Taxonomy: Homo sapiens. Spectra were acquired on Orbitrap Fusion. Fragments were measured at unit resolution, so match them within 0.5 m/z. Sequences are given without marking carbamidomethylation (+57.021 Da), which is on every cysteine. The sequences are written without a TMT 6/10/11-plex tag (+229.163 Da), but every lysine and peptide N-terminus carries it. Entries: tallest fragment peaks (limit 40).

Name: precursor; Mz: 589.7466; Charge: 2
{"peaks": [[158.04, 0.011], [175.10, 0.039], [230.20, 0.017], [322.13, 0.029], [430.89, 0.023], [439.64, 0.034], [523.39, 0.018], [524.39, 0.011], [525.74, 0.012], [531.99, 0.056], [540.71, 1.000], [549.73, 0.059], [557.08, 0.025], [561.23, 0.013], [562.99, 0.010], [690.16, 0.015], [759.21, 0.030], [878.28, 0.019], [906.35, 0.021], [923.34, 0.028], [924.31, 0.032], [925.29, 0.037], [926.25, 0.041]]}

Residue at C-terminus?
The residue is arginine (R).

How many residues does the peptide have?
A total of 7 residues.

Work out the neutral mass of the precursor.
First m/z − 1.00728, then × 2: 1177.479 Da.

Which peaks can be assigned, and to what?
y1 = 175.10, y2 = 322.13, precursor-H3PO4 2+ = 540.71, b3 = 561.23, b5-H3PO4 = 759.21, b6-H3PO4 = 906.35

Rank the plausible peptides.
GCNES[Phospho]FR 0.99

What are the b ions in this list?
b3.

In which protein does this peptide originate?
Partitioning defective 3 homolog (PARD3, Q8TEW0), residues 920 to 926 (other genes whose proteins hold it: 1).